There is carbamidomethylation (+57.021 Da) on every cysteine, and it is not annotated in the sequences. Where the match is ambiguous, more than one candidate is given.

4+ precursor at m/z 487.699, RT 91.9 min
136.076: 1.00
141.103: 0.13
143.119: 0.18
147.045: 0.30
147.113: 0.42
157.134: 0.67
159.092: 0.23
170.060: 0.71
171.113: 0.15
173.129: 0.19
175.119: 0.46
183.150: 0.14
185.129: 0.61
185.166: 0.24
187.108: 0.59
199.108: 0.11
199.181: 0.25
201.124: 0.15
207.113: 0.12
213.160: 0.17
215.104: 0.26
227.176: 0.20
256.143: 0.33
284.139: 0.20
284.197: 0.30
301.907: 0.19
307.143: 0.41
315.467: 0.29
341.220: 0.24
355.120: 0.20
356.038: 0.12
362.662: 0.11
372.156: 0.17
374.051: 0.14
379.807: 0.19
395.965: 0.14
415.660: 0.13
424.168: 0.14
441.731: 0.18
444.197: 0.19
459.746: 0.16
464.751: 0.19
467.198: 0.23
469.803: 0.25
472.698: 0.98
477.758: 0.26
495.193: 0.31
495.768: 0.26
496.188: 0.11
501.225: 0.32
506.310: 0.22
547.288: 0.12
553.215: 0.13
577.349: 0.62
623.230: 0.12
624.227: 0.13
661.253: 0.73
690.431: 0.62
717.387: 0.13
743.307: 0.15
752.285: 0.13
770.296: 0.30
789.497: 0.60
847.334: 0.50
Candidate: DVLIEFYAPWCGHCK with an iron(III) ion in place of three protons (+52.911 Da); the site is not settled - fairly confident
Identified fragments: {"136.076": "Imm-Y", "472.698": "y7++", "661.253": "y5", "187.108": "a2", "847.334": "y6", "147.113": "y1", "307.143": "y2", "501.225": "y4", "770.296": "b6", "315.467": "y7+++", "215.104": "b2", "159.092": "Imm-W", "355.120": "internal CGH", "444.197": "y3", "424.168": "y6++", "752.285": "b6-H2O", "415.660": "y6-NH3++", "623.230": "b5"}

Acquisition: organism=Homo sapiens. The proteins had been digested by trypsin. Which fragmentation method? HCD.